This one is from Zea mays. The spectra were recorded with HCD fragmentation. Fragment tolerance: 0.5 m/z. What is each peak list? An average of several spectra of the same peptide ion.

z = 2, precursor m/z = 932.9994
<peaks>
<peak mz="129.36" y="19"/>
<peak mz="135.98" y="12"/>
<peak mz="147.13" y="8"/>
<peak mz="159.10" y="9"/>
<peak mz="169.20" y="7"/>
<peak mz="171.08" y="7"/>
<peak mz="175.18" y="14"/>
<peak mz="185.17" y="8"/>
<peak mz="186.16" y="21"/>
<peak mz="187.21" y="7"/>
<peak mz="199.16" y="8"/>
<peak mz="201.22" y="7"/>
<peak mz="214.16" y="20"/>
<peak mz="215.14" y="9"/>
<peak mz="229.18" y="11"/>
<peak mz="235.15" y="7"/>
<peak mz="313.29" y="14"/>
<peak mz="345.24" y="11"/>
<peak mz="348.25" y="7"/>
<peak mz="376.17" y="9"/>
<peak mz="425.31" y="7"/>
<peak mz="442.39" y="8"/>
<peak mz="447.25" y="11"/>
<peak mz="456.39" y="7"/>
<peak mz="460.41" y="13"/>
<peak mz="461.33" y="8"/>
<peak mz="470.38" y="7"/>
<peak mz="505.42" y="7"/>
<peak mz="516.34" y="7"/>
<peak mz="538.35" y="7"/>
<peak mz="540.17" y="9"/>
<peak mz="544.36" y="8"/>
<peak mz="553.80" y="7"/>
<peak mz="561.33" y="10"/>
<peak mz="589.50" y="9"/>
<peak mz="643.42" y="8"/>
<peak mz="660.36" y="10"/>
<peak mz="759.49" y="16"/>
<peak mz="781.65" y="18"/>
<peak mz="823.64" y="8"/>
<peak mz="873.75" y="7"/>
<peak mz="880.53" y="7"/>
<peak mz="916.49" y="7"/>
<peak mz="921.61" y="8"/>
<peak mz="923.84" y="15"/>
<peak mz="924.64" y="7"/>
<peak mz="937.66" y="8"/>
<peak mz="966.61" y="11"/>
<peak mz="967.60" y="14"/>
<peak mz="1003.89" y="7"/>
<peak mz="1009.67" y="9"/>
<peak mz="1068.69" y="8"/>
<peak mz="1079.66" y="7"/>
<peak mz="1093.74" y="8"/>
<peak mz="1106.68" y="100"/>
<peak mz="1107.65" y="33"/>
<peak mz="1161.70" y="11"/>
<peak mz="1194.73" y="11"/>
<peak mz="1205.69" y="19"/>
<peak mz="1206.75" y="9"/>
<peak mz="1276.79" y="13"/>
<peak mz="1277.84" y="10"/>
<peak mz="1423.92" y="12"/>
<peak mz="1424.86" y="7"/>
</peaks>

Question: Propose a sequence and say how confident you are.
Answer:
#1 NVVEFAVPHILADDVAR | very strong, 99%

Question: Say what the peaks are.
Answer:
175.18,y1
186.16,a2
214.16,b2
229.18,y2-17
313.29,b3
345.24,y3
425.31,b4-17
460.41,y4
505.42,y9(2+)
561.33,a5
589.50,b5
643.42,b6-17
660.36,b6
759.49,y7 or b7
1009.67,y9
1106.68,y10
1107.65,y10 iso1
1205.69,y11
1206.75,y11 iso1
1276.79,y12
1277.84,y12 iso1
1423.92,y13
1424.86,y13 iso1

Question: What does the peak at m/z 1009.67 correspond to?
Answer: For m/z 1009.67, the assignment is y9: the last 9 residues (HILADDVAR), charge 1+.